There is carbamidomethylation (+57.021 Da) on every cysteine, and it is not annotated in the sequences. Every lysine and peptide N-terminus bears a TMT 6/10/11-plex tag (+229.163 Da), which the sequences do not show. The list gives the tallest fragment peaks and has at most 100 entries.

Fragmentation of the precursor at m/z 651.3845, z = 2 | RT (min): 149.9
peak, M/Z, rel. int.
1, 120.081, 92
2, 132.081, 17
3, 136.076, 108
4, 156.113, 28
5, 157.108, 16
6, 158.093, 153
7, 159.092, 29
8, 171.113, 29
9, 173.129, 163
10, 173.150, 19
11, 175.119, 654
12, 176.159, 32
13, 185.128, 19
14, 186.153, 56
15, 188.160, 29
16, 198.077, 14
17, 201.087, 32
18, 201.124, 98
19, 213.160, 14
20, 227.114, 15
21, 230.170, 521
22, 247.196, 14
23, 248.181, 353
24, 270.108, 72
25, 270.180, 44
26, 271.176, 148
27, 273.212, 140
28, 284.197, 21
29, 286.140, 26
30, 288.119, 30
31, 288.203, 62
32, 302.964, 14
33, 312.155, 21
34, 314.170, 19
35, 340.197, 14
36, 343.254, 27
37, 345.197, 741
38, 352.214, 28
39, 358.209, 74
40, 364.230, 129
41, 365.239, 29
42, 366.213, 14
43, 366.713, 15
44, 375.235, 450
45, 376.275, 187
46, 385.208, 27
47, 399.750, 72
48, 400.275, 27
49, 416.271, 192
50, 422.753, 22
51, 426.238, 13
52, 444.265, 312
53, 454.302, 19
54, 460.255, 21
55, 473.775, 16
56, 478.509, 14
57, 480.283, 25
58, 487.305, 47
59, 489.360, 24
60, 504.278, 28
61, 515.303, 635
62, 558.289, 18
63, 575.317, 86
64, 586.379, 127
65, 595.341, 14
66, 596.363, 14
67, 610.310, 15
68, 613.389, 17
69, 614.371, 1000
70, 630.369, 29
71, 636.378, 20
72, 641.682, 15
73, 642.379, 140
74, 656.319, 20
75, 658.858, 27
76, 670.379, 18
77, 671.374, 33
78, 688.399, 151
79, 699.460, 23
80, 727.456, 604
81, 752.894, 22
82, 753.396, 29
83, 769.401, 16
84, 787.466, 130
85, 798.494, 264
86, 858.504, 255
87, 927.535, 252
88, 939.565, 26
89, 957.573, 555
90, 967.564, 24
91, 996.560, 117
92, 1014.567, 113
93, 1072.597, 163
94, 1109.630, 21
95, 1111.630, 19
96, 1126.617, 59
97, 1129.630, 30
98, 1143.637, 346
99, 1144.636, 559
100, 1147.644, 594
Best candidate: DVAVIAESIR
Match probability: 99%
Formula: C54[13C]4H101N14[15N]O18
Mass error: -0.7 ppm
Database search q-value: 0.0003
Source protein: Adenosine deaminase 2 (ADA2, Q9NZK5)
Order not fixed by the main ion series: none
Annotated peaks:
ion	m/z
y1-H2O	157.108
y1-NH3	158.093
internal VA	171.113
internal SI-CO	173.129
y1	175.119
internal IA	185.128
internal AE	201.087
internal SI	201.124
internal VI	213.160
whole tag	230.170
internal AES-H2O	270.108
internal VAV	270.180
y2-NH3	271.176
internal AVI	284.197
internal AES	288.119
y2	288.203
internal IAE	314.170
b1	345.197
y3-NH3	358.209
y3	375.235
a2	416.271
b2	444.265
a3	487.305
y4	504.278
b3	515.303
y5-NH3	558.289
y5	575.317
a4	586.379
b4-H2O	596.363
b4	614.371
p-H2O++	642.379
y6-NH3	671.374
y6	688.399
a5	699.460
b5	727.456
y7	787.466
b6	798.494
y8	858.504
b7	927.535
y9-H2O	939.565
y9	957.573
b8-H2O	996.560
b8	1014.567
b9-H2O	1109.630

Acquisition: The specimen is from Homo sapiens. Experimental condition: material: lung tissue; clinical group: never-smoker lung adenocarcinoma without EGFR or ALK alteration; extract: tryptic peptides, high-pH reversed-phase fraction, global proteome; fraction: 14. Cleavage enzyme: trypsin. For these measurements the instrument was Q Exactive and fragmentation was done by HCD.